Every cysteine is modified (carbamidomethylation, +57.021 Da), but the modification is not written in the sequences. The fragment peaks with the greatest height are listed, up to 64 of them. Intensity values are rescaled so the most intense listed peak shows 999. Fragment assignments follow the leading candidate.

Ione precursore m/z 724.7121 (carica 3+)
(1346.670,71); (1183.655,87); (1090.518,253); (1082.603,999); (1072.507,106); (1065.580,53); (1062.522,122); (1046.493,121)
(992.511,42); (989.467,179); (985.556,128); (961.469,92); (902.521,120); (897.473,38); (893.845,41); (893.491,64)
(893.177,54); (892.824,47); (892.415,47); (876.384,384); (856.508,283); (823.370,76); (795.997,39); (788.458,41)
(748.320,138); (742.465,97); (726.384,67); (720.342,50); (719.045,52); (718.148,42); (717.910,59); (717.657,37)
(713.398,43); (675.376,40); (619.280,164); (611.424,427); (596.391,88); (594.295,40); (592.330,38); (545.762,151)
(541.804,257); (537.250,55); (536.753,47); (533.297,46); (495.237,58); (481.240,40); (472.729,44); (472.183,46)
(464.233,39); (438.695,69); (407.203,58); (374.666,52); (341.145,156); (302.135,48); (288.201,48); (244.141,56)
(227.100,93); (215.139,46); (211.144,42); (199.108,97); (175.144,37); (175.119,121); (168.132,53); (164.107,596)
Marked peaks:
ion	m/z
y1	175.119
y2	288.201
y5	611.424
y6	742.465
y7	856.508
y8	985.556
y9	1082.603
y9++	541.804
y10	1183.655
y10++	592.330
b2	244.141
b3	407.203
b5	619.280
b6	748.320
b6++	374.666
b7	876.384
b7++	438.695
b8	989.467
b8++	495.237
b9	1090.518
b9++	545.762
y9-NH3	1065.580
y9-NH3++	533.297
b9-H2O	1072.507
b9-H2O++	536.753
b9-NH3++	537.250
a8	961.469
a9	1062.522
internal TP	199.108
internal PL	211.144
internal LT	215.139
internal PEN	341.145
internal PENM	472.183
Peptide: SRYPDEQLTPENMPLILR (confidence 0.99)
Molecular formula: C95H154N26O30S | Calculated mass: 2171.1045 Da | Mass error: +4.6 ppm | Share of listed intensity explained: 69% | From protein: Zinc finger protein 638 (ZNF638, Q14966) | Residues: 158-175 | Order not shown by the fragments: S1-R2, P4-D5, P14-I16

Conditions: The sample under study is from Homo sapiens. These are HCD spectra.